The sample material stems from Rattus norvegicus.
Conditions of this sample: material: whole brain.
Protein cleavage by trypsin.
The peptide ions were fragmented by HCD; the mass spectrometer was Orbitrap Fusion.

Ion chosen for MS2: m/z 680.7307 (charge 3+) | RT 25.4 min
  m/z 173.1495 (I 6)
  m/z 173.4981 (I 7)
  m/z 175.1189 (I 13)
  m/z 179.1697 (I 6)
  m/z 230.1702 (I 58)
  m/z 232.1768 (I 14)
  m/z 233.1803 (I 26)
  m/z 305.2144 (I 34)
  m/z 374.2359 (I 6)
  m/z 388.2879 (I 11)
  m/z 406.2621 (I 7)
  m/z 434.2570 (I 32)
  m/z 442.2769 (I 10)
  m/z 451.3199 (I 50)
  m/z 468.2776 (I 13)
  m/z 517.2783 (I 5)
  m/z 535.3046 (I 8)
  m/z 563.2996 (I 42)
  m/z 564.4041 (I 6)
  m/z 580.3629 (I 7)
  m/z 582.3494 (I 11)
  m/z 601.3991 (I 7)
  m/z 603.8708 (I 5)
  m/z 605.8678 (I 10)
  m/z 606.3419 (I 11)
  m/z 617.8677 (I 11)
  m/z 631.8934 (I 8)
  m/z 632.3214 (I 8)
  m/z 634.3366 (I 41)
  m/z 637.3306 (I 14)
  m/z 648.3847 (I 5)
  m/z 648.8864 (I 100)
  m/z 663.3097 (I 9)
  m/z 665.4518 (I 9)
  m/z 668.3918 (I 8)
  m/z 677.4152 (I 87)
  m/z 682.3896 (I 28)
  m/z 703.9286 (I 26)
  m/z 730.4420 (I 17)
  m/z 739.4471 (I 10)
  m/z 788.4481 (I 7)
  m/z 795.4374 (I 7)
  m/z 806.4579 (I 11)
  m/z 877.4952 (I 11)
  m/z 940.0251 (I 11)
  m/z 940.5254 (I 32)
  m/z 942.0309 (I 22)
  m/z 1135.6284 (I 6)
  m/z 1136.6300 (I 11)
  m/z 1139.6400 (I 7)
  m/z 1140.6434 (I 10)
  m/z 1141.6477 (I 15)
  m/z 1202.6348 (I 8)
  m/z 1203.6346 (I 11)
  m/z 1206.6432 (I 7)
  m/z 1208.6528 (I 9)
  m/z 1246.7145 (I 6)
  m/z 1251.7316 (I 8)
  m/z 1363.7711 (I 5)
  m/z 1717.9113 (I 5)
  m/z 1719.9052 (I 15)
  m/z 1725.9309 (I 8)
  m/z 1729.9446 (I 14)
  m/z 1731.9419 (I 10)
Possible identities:
1. [TMTpro]-EEAPK[TMTpro]AEPEK[TMTpro], probability 99%
Modifications: a TMTpro tag on the N-terminus, a TMTpro tag on K5 and a TMTpro tag on K10
Elemental formula: C72[13C]21H153N15[15N]6O28
Intensity explained: 45%
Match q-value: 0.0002
Source protein: Brain acid soluble protein 1 (Basp1, Q05175)
Protein positions: 81-90
Species: Rattus norvegicus
Measured neutral mass: 2039.170 Da
Stretches of unproven order: P4-K5
Peak identities: 451.3199 y1, 580.3629 y2, 677.4152 y3, 806.4579 y4, 877.4952 y5, 703.9286 y7^2, 739.4471 y8^2, 434.2570 b1, 563.2996 b2, 634.3366 b3, 582.3494 b5^2, 617.8677 b6^2, 1363.7711 b7, 682.3896 b7^2, 795.4374 b9^2, 788.4481 y4-H2O, 730.4420 y8-H2O^2, 406.2621 a1, 535.3046 a2, 606.3419 a3, 601.3991 internal APK[TMTpro], 305.2144 tag ion